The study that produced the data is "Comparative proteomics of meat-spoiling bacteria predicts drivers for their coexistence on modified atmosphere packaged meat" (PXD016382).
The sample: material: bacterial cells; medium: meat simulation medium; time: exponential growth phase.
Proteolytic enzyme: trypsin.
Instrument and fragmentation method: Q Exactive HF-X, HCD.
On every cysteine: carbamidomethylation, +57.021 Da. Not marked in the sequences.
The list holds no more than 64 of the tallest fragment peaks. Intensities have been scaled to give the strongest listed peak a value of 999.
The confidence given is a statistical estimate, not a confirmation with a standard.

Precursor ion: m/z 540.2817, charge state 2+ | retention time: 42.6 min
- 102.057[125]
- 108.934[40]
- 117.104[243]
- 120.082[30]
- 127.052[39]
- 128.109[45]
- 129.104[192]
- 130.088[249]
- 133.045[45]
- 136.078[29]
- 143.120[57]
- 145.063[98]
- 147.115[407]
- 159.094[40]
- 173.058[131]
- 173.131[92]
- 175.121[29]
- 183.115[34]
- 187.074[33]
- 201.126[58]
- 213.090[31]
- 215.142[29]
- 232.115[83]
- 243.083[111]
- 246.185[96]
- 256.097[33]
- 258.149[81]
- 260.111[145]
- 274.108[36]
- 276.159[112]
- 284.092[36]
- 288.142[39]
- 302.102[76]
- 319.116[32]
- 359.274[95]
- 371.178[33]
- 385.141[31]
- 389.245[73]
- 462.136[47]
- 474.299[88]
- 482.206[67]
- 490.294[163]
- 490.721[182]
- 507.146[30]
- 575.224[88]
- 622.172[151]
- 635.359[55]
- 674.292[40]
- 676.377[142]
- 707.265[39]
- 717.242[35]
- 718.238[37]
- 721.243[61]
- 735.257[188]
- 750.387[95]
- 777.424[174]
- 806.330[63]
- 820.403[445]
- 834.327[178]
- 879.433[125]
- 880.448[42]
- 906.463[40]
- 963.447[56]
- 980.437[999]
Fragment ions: 175.12 -> y1; 635.36 -> y5; 750.39 -> y6; 879.43 -> y7; 201.13 -> b2; 963.45 -> y8-NH3; 183.12 -> b2-H2O; 173.13 -> a2; 102.06 -> Imm-E; 120.08 -> Imm-F
Candidate sequences:
1. VTEDFEALR	very likely
Modifications: none | Theoretical neutral mass: 1078.5295 Da | Explained intensity: 10% | Bond coverage: 4 of 8 | Precursor neutral mass: 1078.549 Da | Residues whose order the peaks leave open: V1-T2, F5-L8